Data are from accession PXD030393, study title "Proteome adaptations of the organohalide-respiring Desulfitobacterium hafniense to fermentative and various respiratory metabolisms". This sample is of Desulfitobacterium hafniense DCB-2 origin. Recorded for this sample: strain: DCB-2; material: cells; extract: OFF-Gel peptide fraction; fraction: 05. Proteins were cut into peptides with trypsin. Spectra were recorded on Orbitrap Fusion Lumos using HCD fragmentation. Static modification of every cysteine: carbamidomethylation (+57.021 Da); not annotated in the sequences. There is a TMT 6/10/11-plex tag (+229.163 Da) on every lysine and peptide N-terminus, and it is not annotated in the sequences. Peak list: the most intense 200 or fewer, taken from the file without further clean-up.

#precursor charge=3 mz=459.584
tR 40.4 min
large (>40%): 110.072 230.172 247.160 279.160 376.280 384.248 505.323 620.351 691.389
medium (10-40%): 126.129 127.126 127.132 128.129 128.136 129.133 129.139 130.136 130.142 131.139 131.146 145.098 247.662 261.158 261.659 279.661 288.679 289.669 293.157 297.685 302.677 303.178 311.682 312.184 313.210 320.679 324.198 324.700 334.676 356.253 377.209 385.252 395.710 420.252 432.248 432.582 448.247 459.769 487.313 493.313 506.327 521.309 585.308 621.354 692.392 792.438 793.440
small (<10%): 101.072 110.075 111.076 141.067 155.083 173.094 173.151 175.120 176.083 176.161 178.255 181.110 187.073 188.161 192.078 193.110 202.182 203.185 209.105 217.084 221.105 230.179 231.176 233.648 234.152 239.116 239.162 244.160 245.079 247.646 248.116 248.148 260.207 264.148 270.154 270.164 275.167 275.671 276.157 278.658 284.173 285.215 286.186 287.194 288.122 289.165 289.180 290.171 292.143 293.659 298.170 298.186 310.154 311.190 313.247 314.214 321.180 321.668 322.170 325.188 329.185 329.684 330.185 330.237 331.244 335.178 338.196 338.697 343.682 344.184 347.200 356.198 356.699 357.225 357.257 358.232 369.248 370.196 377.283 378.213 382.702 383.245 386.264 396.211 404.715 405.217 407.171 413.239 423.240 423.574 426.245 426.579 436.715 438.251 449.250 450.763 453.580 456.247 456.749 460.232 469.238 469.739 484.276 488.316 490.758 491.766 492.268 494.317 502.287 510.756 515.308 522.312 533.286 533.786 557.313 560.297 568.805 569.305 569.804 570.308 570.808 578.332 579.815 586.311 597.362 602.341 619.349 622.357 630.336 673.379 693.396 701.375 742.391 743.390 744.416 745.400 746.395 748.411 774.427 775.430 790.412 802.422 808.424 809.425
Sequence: M(+15.99)AHTADEK
Conf.: firm
Other contenders: nothing close
Modified residues: oxidation on M1
Backbone bonds with an ion: 7 of 7
Protein: ABC transporter related (Dhaf_2470, B8FU84)
Organism: Desulfitobacterium hafniense
Precursor neutral mass: 1375.730 Da
Order taken from the database: none
Identified fragments:
* 620.351 = y3
* 505.323 = y2
* 384.248 = b2-CH4SO
* 110.072 = immonium H
* 691.389 = y4
* 230.172 = tag ion
* 376.280 = y1
* 127.126 = tag reporter
* 131.146 = tag reporter
* 129.139 = tag reporter
* 521.309 = b3-CH4SO
* 792.438 = y5
* 128.129 = tag reporter
* 127.132 = tag reporter
* 448.247 = b2
* 130.136 = tag reporter
* 621.354 = y3 iso1
* 126.129 = tag reporter
* 293.157 = b3^2
* 129.133 = tag reporter
* 131.139 = tag reporter
* 130.142 = tag reporter
* 128.136 = tag reporter
* 692.392 = y4 iso1
* 377.209 = b1
* 506.327 = y2 iso1
* 334.676 = b4-H2O^2
* 487.313 = y2-H2O
* 793.440 = y5 iso1
* 420.252 = a2
* 585.308 = b3
* 385.252 = b2-CH4SO iso1
* 343.682 = b4^2
* 456.247 = y6-H2O^2
* 774.427 = y5-H2O
* 335.178 = b4-H2O^2 iso1
* 522.312 = b3-CH4SO iso1
* 293.659 = b3^2 iso1
* 377.283 = y1 iso1
* 491.766 = y7-H2O^2
* 456.749 = y6-H2O^2 iso1
* 449.250 = b2 iso1
* 557.313 = a3
* 288.122 = TAD internal
* 602.341 = y3-H2O
* 808.424 = b6-CH4SO
* 673.379 = y4-H2O
* 111.076 = immonium H iso1
* 586.311 = b3 iso1
* 488.316 = y2-H2O iso1
* 344.184 = b4^2 iso1
* 231.176 = tag ion iso1
* 775.430 = y5-H2O iso1
* 492.268 = y7-H2O^2 iso1
* 622.357 = b4-CH4SO
* 436.715 = b6^2
* 378.213 = b1 iso1
* 809.425 = b6-CH4SO iso1
* 438.251 = p-CH4SO^3
* 244.160 = y2-H2O^2
* 453.580 = p-H2O^3
* 310.154 = AHT internal
* 370.196 = b5-H2O^2
* 693.396 = b5-CH4SO
* 292.143 = AHT-H2O internal